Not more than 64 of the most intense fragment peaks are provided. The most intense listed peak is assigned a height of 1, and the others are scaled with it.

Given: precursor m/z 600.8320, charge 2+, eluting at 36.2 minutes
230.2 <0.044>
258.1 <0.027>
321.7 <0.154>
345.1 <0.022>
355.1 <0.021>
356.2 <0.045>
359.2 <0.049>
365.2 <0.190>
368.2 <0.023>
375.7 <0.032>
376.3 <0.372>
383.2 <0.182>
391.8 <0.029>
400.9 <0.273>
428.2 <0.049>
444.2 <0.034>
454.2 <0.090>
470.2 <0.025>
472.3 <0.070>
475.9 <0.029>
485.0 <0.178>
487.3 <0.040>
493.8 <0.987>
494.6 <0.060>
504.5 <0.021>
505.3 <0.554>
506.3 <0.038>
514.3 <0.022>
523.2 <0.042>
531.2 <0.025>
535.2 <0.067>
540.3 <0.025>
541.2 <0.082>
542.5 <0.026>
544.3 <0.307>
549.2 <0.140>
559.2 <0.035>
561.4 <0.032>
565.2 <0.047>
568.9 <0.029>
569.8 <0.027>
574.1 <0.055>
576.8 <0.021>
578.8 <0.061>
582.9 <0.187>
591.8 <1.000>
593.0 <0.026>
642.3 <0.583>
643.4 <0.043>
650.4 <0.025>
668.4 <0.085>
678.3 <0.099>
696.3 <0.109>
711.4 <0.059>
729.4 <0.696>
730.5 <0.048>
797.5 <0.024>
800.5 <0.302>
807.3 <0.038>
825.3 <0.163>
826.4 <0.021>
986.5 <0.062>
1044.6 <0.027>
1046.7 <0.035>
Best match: LTWASHEK[TMT6plex], 0.99
Modifications: a TMT 6/10/11-plex tag on K8 | Error: -0.6 ppm | Cleavages seen: 7 of 7 | Neutral mass: 1199.649 Da | Residues the ladder does not order: none
Marked peaks: 376.3 (y1 +K[TMT6plex]), 505.3 (y2 +E), 642.3 (y3 +H), 729.4 (y4 +S), 365.2 (y4 2+), 800.5 (y5 +A), 400.9 (y5 2+), 986.5 (y6 +W), 493.8 (y6 2+), 544.3 (y7 2+ +T), 472.3 (b4), 559.2 (b5 +S), 696.3 (b6 +H), 825.3 (b7 +E), 359.2 (y1-NH3), 487.3 (y2-H2O), 711.4 (y4-H2O), 485.0 (y6-H2O 2+), 383.2 (b3-H2O), 454.2 (b4-H2O), 541.2 (b5-H2O), 678.3 (b6-H2O), 807.3 (b7-H2O), 668.4 (a6), 591.8 (parent-H2O 2+), 506.3 (y2 isotope), 643.4 (y3 isotope), 730.5 (y4 isotope), 826.4 (b7 isotope)

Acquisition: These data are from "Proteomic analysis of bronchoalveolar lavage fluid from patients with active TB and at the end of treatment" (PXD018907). The material is from Homo sapiens. Experimental condition: material: bronchoalveolar lavage fluid supernatant; mixed groups: active TB pretreatment and end of treatment in one TMT set; extract: albumin and IgG depleted, C18 StageTip fractionated peptides; fraction: fraction 3. The enzyme used for digestion was trypsin. Measured on Orbitrap Fusion Lumos (CID). The fragment scans are low resolution (about ±0.5 m/z).